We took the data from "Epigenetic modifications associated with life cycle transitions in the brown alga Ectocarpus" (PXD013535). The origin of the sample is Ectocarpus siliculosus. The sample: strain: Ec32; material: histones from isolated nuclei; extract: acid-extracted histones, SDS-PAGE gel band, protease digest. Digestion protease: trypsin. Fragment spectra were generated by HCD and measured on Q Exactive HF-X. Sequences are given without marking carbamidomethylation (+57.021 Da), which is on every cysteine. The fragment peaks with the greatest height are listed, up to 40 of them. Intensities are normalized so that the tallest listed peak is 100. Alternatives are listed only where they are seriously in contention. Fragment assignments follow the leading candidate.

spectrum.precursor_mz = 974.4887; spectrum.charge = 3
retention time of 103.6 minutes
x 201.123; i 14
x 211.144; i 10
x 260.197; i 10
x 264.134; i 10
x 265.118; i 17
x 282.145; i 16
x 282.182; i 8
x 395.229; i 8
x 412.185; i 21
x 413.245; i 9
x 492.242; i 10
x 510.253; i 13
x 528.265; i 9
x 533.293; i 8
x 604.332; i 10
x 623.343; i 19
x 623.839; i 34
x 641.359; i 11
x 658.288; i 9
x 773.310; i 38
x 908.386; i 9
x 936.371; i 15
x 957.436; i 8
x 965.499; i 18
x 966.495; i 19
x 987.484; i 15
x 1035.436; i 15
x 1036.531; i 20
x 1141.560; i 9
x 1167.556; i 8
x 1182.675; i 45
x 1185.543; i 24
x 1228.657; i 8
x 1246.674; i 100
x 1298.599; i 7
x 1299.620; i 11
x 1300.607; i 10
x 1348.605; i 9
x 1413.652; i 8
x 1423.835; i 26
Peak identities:
260.20 y2
533.29 y5
604.33 y6
965.50 y9
1036.53 y10
1246.67 y12
623.84 y12 2+
528.27 b5
641.36 b6
1185.54 b11
1413.65 b13
1182.68 y12-CH4SO
1228.66 y12-H2O
510.25 b5-H2O
623.34 b6-H2O
201.12 a2
211.14 int IP
282.18 int PLA
658.29 int PSE(+14.02)CGI
966.50 y9 isotope
Putative IDs:
1) DIPTTLPSE(+14.02)CGIDYVPLATM(+15.99)LATGDLK: speculative
2) DIPTTLPSECGID(+14.02)YVPLATM(+15.99)LATGDLK: speculative
The peaks do not settle the modification site.
Precursor neutral mass: 2920.444 Da